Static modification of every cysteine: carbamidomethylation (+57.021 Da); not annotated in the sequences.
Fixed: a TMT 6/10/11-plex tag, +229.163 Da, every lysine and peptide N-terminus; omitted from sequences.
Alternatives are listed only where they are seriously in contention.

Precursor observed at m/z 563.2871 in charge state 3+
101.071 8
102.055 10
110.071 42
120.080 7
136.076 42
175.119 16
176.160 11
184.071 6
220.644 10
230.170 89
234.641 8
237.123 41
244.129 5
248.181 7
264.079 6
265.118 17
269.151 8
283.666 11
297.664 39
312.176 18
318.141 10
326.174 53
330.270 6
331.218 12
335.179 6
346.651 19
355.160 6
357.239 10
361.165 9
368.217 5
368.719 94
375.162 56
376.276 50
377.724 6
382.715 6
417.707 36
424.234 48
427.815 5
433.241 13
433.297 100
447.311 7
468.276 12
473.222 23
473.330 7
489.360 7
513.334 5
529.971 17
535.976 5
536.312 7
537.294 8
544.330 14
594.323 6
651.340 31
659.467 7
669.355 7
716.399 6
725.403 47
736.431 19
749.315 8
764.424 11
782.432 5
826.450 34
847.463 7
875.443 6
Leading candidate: THS(ph)GGITYEGK
Posterior probability: 99%
Mods: phosphorylation on S3
Theoretical neutral mass: 1686.8384 Da
Explained intensity: 64%
Bond coverage: 9 of 10
Protein: Paternally-expressed gene 3 protein (Peg3, A0A8I5Y6D0)
Organism: Rattus norvegicus
Precursor neutral mass: 1686.839 Da
Residues the ladder does not order: Y8-E9
Ion assignments: 433.297 y2 | 230.170 whole tag | 375.162 b5 2+ | 326.174 b5-H3PO4 2+ | 376.276 y1 | 725.403 y4 | 110.071 immonium H | 136.076 immonium Y | 237.123 int(TY-CO) | 297.664 b4-H3PO4 2+ | 826.450 y5 | 651.340 b5-H3PO4 | 473.222 b7-H2O 2+ | 346.651 b4 2+ | 265.118 int(TY) | 544.330 y3-H2O | 433.241 b7-H3PO4 2+ | 468.276 b2 | 331.218 b1 | 764.424 b6-H3PO4 | 318.141 b3 2+ | 102.055 immonium E | 234.641 b2 2+ | 269.151 b3-H3PO4 2+ | 749.315 b5 | 537.294 b3-H3PO4 | 382.715 b6-H3PO4 2+ | 594.323 b4-H3PO4

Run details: The sample under study is from Rattus norvegicus. The study asks how glucose stimulation changes protein phosphorylation and kinase activity over time in insulin-secreting rat beta-cells. INS-1E cells were exposed to high glucose (16.7 mM) or kept at low glucose (2.5 mM) for 5, 30 and 60 min. Samples were TMT10plex-multiplexed, so each run holds several conditions, and both phospho-enriched and non-enriched fractions were analysed. Experimental condition: strain: INS-1E; material: cell lysate; medium: Krebs-Ringer bicarbonate HEPES buffer; extract: TiO2 phosphopeptide-enriched; multiplexed conditions: high glucose 16.7 mM and low glucose 2.5 mM at 5, 30 and 60 min. Protease: trypsin. The instrument was LTQ Orbitrap Elite.